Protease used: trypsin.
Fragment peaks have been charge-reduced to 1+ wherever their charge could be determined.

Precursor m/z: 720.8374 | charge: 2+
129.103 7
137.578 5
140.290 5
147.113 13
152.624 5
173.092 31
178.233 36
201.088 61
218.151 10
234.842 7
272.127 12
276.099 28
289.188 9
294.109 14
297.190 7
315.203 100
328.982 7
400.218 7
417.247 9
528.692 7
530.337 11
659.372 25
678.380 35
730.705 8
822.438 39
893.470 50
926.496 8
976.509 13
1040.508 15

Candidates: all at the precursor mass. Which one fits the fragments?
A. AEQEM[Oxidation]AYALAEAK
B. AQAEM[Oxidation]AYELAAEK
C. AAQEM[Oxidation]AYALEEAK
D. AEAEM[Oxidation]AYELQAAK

D (AEAEM[Oxidation]AYELQAAK). For the b and y ions, the match counts are 3 for A, 1 for B, 2 for C and 11 for D.

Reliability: 99%
Fragment matches: 201.088 b2; 893.470 y8; 822.438 y7; 173.092 a2; 659.372 y6; 1040.508 y9; 976.509 y9-CH4SO; 147.113 y1; 272.127 b3; 530.337 y5; 218.151 y2; 289.188 y3; 417.247 y4; 400.218 y4-NH3; 129.103 y1-H2O